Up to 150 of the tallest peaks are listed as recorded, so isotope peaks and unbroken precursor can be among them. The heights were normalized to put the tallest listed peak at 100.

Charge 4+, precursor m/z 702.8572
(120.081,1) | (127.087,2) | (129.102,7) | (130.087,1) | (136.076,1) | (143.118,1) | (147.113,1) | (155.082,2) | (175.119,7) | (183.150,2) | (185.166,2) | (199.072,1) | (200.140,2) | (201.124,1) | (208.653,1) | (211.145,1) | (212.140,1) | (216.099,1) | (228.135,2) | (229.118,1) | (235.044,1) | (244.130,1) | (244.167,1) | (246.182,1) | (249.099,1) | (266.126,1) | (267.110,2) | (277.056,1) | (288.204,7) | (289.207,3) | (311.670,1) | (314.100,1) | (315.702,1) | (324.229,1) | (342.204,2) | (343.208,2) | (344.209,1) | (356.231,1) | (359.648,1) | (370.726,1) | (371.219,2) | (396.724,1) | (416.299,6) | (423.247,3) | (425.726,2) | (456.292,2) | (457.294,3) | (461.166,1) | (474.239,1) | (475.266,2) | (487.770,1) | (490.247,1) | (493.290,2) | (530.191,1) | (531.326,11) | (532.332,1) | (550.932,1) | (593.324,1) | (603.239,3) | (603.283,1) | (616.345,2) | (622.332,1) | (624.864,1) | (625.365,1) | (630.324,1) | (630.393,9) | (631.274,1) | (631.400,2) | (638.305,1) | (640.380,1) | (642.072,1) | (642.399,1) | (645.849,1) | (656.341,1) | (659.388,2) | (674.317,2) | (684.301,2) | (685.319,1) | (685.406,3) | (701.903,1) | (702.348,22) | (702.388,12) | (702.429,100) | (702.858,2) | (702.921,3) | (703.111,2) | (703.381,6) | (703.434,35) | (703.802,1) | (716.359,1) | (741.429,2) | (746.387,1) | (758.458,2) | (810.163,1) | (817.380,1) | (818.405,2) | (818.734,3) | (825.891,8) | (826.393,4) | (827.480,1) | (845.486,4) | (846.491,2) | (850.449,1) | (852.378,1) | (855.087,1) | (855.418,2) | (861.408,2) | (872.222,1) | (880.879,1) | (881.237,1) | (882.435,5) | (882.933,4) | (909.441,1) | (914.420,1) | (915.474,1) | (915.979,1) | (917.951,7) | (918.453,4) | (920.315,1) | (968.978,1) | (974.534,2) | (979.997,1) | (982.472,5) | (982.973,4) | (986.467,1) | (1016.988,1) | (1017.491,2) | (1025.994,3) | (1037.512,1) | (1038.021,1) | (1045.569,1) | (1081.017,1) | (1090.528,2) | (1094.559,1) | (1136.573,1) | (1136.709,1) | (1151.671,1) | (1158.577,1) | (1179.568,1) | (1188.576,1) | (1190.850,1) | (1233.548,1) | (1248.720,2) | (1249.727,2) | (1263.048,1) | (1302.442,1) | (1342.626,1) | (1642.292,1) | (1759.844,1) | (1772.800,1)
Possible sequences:
- KVQHELDEAEERADIAESQVN(+0.98)KLR, 99%
Calculated monoisotopic mass: 2807.4050 Da; Backbone bonds with an ion: 17 of 23; Neutral mass: 2807.400 Da
Matched peaks: [(175.119, "y1"), (200.140, "y3-17^2"), (201.124, "internal-LD-28"), (208.653, "y3^2"), (211.145, "b2-17"), (216.099, "internal-SQ"), (228.135, "internal-VQ"), (229.118, "internal-LD"), (244.130, "internal-N(+0.98)K"), (249.099, "internal-HE-18"), (266.126, "internal-QH"), (267.110, "internal-HE"), (288.204, "y2"), (289.207, "y2 13C"), (311.670, "b5^2"), (315.702, "y5^2"), (356.231, "b3"), (371.219, "y6-17^2"), (416.299, "y3"), (423.247, "y7^2"), (425.726, "b7^2"), (487.770, "y8^2"), (490.247, "b8^2"), (493.290, "b4"), (531.326, "y4"), (532.332, "y4 13C"), (550.932, "b14^3"), (622.332, "b5"), (630.393, "y5"), (631.400, "y5 13C"), (702.858, "p^4"), (703.111, "p^4 13C"), (741.429, "y6-17"), (758.458, "y6"), (817.380, "b14-17^2"), (818.405, "y21^3"), (818.734, "y21^3 13C"), (825.891, "b14^2"), (826.393, "b14^2 13C"), (827.480, "y7-18"), (845.486, "y7"), (846.491, "y7 13C"), (850.449, "b7"), (882.435, "b15^2"), (882.933, "b15^2 13C"), (909.441, "b16-17^2"), (915.474, "y16^2"), (915.979, "y16^2 13C"), (917.951, "b16^2"), (918.453, "b16^2 13C"), (974.534, "y8"), (979.997, "y17^2"), (982.472, "b17^2"), (982.973, "b17^2 13C"), (1016.988, "b18-18^2"), (1017.491, "b18-18^2 13C"), (1025.994, "b18^2"), (1037.512, "y18^2"), (1038.021, "y18^2 13C"), (1045.569, "y9"), (1081.017, "b19-18^2"), (1158.577, "y20^2"), (1179.568, "b10")]

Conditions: Taxonomy: Homo sapiens. The sample: clinical group: histologically normal; time: fetal; material: heart; extract: basic reversed-phase peptide fractionation; method: basic reversed-phase fractionation, LTQ Orbitrap Elite; fraction: 02. Digested with trypsin. Dissociation method: HCD.